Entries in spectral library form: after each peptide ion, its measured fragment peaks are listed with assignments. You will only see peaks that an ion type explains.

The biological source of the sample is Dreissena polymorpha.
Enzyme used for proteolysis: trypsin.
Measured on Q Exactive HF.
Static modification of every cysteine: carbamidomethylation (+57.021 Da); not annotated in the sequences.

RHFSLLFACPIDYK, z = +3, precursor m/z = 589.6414
129.10 | 498 [y1-H2O]
130.09 | 175 [y1-NH3]
133.04 | 276 [imm. C(cam)]
136.08 | 617 [imm. Y]
147.11 | 285 [y1]
173.13 | 56 [int(SL-CO)]
183.11 | 135 [int(SL-H2O)]
183.15 | 204 [int(PI-CO)]
201.12 | 484 [int(SL)]
211.14 | 62 [int(PI)]
229.12 | 120 [int(ID)]
232.07 | 133 [int(AC)]
233.16 | 135 [int(LF-CO)]
255.63 | 166 [b4-H2O++]
261.16 | 58 [int(LF)]
264.64 | 221 [b4++]
310.18 | 470 [y2]
321.18 | 206 [b5++]
326.17 | 572 [int(PID)]
371.17 | 103 [int(CPI)]
377.72 | 183 [b6++]
425.20 | 271 [y3]
486.20 | 139 [int(CPID)]
489.23 | 144 [int(PIDY)]
510.26 | 190 [b4-H2O]
528.27 | 294 [b4]
613.36 | 463 [a5]
635.34 | 745 [y5]
641.35 | 999 [b5]
726.44 | 363 [a6]
754.43 | 723 [b6]
795.37 | 263 [y6]
873.50 | 173 [a7]
901.51 | 193 [b7]
944.55 | 197 [a8]
972.54 | 154 [b8]
1013.47 | 205 [y8]
How sure: 0.99

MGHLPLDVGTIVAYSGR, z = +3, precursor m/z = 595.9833
136.08 | 274 [imm. Y]
143.12 | 87 [int(VA-CO)]
158.09 | 112 [y1-NH3]
171.11 | 82 [int(VA)]
175.12 | 235 [y1]
223.16 | 71 [int(HL-CO)]
232.14 | 36 [y2]
251.15 | 74 [int(HL)]
302.15 | 139 [y3-NH3]
308.17 | 42 [int(GHL)]
319.17 | 127 [y3]
326.13 | 396 [b3]
326.17 | 141 [int(PLD)]
382.69 | 40 [b7++]
411.22 | 128 [a4]
439.21 | 281 [b4]
482.23 | 540 [y4]
502.25 | 93 [b10-H2O++]
553.27 | 924 [y5]
649.35 | 41 [b6]
652.34 | 999 [y6]
764.37 | 175 [b7]
765.42 | 184 [y7]
863.45 | 110 [b8]
905.49 | 41 [y9-H2O]
920.47 | 113 [b9]
923.49 | 93 [y9]
1003.51 | 233 [b10-H2O]
1021.52 | 110 [b10]
How sure: 0.99